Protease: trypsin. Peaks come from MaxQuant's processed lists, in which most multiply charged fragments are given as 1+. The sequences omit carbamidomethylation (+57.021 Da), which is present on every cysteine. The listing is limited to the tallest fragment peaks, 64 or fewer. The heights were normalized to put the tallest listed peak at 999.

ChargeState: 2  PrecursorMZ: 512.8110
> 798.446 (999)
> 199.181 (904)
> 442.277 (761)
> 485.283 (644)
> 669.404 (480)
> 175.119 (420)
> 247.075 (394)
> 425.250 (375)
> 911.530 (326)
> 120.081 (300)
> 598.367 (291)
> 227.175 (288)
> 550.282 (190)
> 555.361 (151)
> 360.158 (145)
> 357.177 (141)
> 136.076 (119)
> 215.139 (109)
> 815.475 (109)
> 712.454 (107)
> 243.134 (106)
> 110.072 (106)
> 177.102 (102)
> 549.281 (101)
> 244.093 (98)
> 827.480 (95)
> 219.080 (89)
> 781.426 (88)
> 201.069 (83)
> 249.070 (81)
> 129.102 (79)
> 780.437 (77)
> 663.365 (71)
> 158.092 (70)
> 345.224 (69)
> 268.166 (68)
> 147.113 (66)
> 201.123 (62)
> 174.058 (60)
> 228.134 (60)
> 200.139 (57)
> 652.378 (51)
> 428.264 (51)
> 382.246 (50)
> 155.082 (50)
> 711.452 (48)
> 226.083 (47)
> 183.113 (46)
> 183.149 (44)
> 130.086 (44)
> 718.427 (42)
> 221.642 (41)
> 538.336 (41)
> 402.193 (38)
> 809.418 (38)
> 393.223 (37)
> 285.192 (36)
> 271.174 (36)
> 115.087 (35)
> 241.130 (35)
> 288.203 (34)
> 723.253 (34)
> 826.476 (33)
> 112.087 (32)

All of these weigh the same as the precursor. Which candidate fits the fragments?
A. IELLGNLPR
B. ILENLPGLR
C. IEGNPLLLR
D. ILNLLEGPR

It's B: ILENLPGLR. Counting the matched b and y ions gives 4 for A, 10 for B, 4 for C and 4 for D.

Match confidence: almost certain, 99%
Peak labels:
immonium R-NH3: 112.087
int. PG: 155.082
y1-NH3: 158.092
y1: 175.119
a2: 199.181
int. NL-CO: 200.139
int. LE-CO: 215.139
y4++: 221.642
int. EN-H2O: 226.083
b2: 227.175
int. NL: 228.134
int. LE: 243.134
int. EN: 244.093
int. LPG: 268.166
y2-NH3: 271.174
y2: 288.203
y3: 345.224
int. LEN: 357.177
y4-NH3: 425.250
y4: 442.277
y5-NH3: 538.336
y5: 555.361
y6-NH3: 652.378
b6-NH3: 663.365
y6: 669.404
y7-H2O: 780.437
y7-NH3: 781.426
y7: 798.446
y8: 911.530